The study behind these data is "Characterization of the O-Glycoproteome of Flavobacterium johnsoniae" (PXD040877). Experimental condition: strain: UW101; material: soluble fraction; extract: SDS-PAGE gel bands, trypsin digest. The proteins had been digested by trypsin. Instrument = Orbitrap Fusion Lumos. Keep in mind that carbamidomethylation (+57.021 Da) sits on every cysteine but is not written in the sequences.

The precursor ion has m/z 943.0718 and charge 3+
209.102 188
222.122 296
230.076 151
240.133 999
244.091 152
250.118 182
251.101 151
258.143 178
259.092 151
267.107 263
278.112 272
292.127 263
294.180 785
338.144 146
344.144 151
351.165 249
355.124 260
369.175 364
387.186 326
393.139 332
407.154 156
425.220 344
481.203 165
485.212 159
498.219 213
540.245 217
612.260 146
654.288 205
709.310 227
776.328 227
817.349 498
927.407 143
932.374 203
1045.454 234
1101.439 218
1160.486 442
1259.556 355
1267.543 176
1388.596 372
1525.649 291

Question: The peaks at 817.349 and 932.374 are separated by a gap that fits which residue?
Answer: The observed gap, 115.025, agrees with the residue mass of aspartate (D), 115.027.

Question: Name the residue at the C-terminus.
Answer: Lysine, i.e. K.

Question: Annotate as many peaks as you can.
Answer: 294.180 (y(2) +FK), 425.220 (y(3) +M), 540.245 (y(4) +D), 654.288 (y(5) +N), 817.349 (y(6) +Y), 932.374 (y(7) +D), 1045.454 (y(8) +L), 1160.486 (y(9) +D), 1259.556 (y(10) +V), 1388.596 (y(11) +E), 1525.649 (y(12) +H), 258.143 (b(2) +EK), 387.186 (b(3) +E), 927.407 (y(15)-H2O 2+), 240.133 (b(2)-H2O), 369.175 (b(3)-H2O), 498.219 (b(4)-H2O), 612.260 (b(5)-H2O), 209.102 (int(AH)), 230.076 (int(ND)), 244.091 (int(EN)), 250.118 (int(NY-CO)), 259.092 (int(EE)), 267.107 (int(HE)), 278.112 (int(NY)), 292.127 (int(YQ)), 338.144 (int(AHE)), 344.144 (int(EVD)), 393.139 (int(DYN)), 407.154 (int(ENY)), 481.203 (int(HEVD)), 485.212 (int(FAHE))

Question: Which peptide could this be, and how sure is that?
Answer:
1) EKEENYYQFAHEVDLDYNDMFK, 0.99

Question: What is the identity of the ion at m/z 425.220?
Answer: The peak at m/z 425.220 is assigned to y(3), which represents the last 3 residues (MFK), charge 1+.

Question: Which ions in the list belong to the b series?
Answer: b2 and b3.